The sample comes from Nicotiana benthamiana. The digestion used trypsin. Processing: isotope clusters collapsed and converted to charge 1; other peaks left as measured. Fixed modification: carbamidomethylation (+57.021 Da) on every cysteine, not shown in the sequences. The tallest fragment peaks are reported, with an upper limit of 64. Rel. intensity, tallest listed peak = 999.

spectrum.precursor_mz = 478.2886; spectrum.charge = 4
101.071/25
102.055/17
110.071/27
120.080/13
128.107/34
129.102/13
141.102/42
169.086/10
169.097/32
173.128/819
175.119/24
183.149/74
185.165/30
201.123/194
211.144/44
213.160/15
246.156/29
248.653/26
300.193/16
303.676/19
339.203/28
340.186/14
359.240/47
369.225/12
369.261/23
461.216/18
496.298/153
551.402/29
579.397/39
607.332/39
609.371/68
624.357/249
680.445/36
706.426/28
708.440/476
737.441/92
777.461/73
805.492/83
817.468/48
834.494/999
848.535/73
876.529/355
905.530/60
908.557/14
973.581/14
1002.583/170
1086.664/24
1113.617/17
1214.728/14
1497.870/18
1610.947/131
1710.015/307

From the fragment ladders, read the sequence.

The precursor at m/z 478.2886 with charge 4+ has a neutral mass of 1909.125 Da.

The y ions, taken from the C-terminus, build up from water plus a proton (19.018):
y1 175.119: +156.101 = R
y2 246.156: +71.037 = A
y3 359.240: +113.084 = L/I
y4 496.298: +137.058 = H
y5 624.357: +128.059 = Q
y6 737.441: +113.084 = L/I
y7 834.494: +97.053 = P
y8 905.530: +71.036 = A
y9 1002.583: +97.053 = P
y(n) 1497.870: +495.287 = a gap, not read here
y(n) 1610.947: +113.077 = L/I
y(n) 1710.015: +99.068 = V
From: last y ion; to: whole peptide (MH+); difference: 200.12 = maybe L/I + S, or T + V; order not shown

Stepping through the b ions from the N-terminus, beginning from a proton (1.007):
b2 201.123: +200.116 = maybe L/I + S, or T + V; order not shown
b3 300.193: +99.070 = V
b(n) 908.557: +608.364 = a gap, not read here

Sequence with mass gaps: [gap 200.116]VL[gap 495.287]PAPLQHLAR. L stands for leucine or isoleucine, which have the same mass.

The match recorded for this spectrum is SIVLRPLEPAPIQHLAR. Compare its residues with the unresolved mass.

Gap 200.116 -> SI (200.116)
Gap 495.287 -> RPLE (495.281)
Calculated mass 1909.126 Da; observed 1909.125 Da.

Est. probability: 0.99
Fragment ions:
* 101.07 = imm(Q)
* 102.06 = imm(E)
* 110.07 = imm(H)
* 141.10 = int. PA-CO
* 169.10 = int. PA
* 173.13 = a2
* 175.12 = y1
* 183.15 = int. PL-CO
* 185.17 = int. IV-CO
* 201.12 = b2
* 211.14 = int. PL
* 213.16 = int. IV
* 246.16 = y2
* 248.65 = y4²⁺
* 300.19 = b3
* 339.20 = int. PIQ
* 340.19 = int. PLE
* 359.24 = y3
* 369.23 = y6²⁺
* 369.26 = int. VLR
* 496.30 = y4
* 607.33 = y5-NH3
* 624.36 = y5
* 737.44 = y6
* 817.47 = y7-NH3
* 834.49 = y7
* 905.53 = y8
* 908.56 = b8
* 1002.58 = y9
* 1113.62 = y10-H2O
* 1497.87 = y13
* 1610.95 = y14
* 1710.02 = y15